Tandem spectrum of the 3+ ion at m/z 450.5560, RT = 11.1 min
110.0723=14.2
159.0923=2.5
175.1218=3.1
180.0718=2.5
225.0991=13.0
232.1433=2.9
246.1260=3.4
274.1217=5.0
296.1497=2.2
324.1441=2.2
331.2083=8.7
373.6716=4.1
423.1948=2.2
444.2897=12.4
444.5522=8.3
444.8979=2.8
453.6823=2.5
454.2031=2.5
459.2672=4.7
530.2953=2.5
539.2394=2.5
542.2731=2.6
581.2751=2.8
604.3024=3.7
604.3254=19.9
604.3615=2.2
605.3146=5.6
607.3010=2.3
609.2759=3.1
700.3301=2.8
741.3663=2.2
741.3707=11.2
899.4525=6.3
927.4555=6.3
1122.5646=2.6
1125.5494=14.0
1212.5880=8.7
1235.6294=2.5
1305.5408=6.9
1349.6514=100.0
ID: HSPTWHC(cam)IVGR
P(correct): 0.99
Other possibilities: none
Mass error: +0.2 ppm | Bonds covered: 9 of 10 | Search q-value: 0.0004 | Neutral mass: 1348.646 Da | Residues the ladder does not order: P3-T4
Fragment ions: 1349.65 -> prec; 604.33 -> y5; 110.07 -> imm. H; 1125.55 -> y9; 225.10 -> b2; 444.29 -> y4; 741.37 -> y6; 331.21 -> y3; 1212.59 -> y10; 444.55 -> prec-H2O^3; 927.46 -> y7; 274.12 -> int(C(cam)I); 373.67 -> b6^2; 246.13 -> int(C(cam)I-CO); 175.12 -> y1; 609.28 -> b5; 232.14 -> y2; 453.68 -> b7^2; 159.09 -> imm. W; 296.15 -> int(WH-CO); 324.14 -> int(WH); 423.19 -> b4

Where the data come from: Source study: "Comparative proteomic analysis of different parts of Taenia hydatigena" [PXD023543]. The sample is from Taenia hydatigena. The digest was prepared with trypsin. Measured on TripleTOF 5600.